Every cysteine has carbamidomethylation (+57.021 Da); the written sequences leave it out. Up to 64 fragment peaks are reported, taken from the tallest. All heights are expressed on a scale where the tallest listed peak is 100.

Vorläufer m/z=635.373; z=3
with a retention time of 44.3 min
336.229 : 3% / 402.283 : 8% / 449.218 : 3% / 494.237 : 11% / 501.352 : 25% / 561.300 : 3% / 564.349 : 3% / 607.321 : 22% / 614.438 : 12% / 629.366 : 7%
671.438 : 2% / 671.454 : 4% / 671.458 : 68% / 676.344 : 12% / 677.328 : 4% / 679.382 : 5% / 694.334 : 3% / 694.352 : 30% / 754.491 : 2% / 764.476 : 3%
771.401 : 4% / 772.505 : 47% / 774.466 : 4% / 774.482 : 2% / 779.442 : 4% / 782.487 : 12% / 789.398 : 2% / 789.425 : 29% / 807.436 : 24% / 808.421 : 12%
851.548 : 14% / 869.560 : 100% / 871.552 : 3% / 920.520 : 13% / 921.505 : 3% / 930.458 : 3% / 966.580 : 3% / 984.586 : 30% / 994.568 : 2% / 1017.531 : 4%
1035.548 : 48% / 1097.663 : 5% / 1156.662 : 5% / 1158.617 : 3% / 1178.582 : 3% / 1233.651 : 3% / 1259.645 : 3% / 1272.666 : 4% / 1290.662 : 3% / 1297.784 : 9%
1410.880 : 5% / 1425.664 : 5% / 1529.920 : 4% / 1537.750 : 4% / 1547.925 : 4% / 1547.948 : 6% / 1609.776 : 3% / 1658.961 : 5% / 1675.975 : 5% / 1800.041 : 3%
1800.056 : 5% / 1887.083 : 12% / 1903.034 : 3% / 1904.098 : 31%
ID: N[+0.9840]IQHISIIDPTGIVVKR, likely or N[+0.9840]IQHLSIIDPTGIVVKR, long shot or NIQ[+0.9840]HISIIDPTGIVVKR, long shot
Measured neutral mass: 1903.097 Da
Annotation, assuming the first:
869.560: y8
671.458: y6
1035.548: b9
772.505: y7
1904.098: precursor
984.586: y9
694.352: b6
789.425: b7-H2O
501.352: y4
807.436: b7
607.321: b5
851.548: y8-H2O
920.520: b8
614.438: y5
676.344: b6-H2O
494.237: b4
1297.784: y12
402.283: y3
629.366: precursor-H2O+++
1410.880: y13
1675.975: y15
1097.663: y10
1658.961: y15-NH3
779.442: a7
774.466: y14++
1017.531: b9-H2O
1547.925: y14
677.328: b6-NH3
1529.920: y14-H2O
1272.666: b12-H2O
336.229: y6++
1233.651: b11
966.580: y9-H2O
1290.662: b12
754.491: y7-H2O

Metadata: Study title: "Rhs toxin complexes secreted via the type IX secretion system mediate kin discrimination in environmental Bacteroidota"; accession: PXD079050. The sample under study is from Chryseobacterium nematophagum. Recorded for this sample: material: culture supernatant (secreted proteins); genotype: wild type; time: overnight culture; extract: TCA precipitation. The proteins had been digested by trypsin. The peptides were measured on timsTOF HT.